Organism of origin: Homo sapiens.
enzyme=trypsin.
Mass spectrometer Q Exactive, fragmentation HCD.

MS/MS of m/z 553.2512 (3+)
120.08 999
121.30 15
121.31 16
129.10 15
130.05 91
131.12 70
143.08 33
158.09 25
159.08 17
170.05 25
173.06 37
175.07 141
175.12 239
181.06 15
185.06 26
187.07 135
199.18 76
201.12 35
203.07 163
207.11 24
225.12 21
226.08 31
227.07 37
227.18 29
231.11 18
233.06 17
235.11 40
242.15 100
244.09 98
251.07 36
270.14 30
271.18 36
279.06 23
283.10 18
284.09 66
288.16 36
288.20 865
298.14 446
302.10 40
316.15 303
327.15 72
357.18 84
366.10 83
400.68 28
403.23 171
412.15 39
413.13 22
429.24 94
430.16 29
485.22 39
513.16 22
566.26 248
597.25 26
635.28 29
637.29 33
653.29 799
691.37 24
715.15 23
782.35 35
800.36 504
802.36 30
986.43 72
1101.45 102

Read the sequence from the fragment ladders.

For the precursor at m/z 553.2512 in charge state 3+, the neutral mass is 1656.732 Da.

y series read C-terminus first; origin at water plus a proton (19.018):
y1 175.12: +156.10 = R
y2 288.20: +113.08 = L/I
y3 403.23: +115.03 = D
y4 566.26: +163.03 = M(+31.99)
y5 653.29: +87.03 = S
y6 800.36: +147.07 = F
y ion 986.43: +186.07 = a gap that fits W, or A + D, or E + G (order open)
y ion 1101.45: +115.02 = D
Gap between the last y ion and the whole peptide (MH+): 556.29 = a gap, left open

b ladder, read from the N-terminal end, beginning with a proton (1.007):
b2 203.07: +202.06 = a gap that fits A + M, or D + S (order open)
b3 316.15: +113.08 = L/I
b4 429.24: +113.09 = L/I

b 429.24 plus y 1101.45 differs from the neutral mass plus two protons by 128.06 = Q

These steps get as far as (202.06 Da)LLQD(186.07 Da)FSM[Dioxidation]DLR, leaving the gaps open. L is written for L/I.

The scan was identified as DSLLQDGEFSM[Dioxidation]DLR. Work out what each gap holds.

DS accounts for the 202.06 gap (calc. 202.059).
GE accounts for the 186.07 gap (calc. 186.064).
The peptide's calculated mass is 1656.730 Da.

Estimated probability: 90%
Identified fragments: 120.08 (imm(F)), 158.09 (y1-NH3), 159.08 (int GE-CO), 173.06 (int DG), 175.07 (a2), 175.12 (y1), 185.06 (b2-H2O), 187.07 (int GE), 199.18 (int LL-CO), 201.12 (int SL), 203.07 (b2), 207.11 (int FS-CO), 227.18 (int LL), 233.06 (int SM[Dioxidation]-H2O), 235.11 (int FS), 242.15 (int LQ), 244.09 (int QD), 251.07 (int SM[Dioxidation]), 271.18 (y2-NH3), 279.06 (int M[Dioxidation]D), 284.09 (int DGE-H2O), 288.16 (a3), 288.20 (y2), 298.14 (b3-H2O), 302.10 (int DGE), 316.15 (b3), 327.15 (y5++), 357.18 (int LQD), 366.10 (int SM[Dioxidation]D), 400.68 (y6++), 403.23 (y3), 429.24 (b4), 430.16 (int QDGE), 513.16 (int FSM[Dioxidation]D), 566.26 (y4), 635.28 (y5-H2O), 653.29 (y5), 782.35 (y6-H2O), 800.36 (y6), 986.43 (y8), 1101.45 (y9)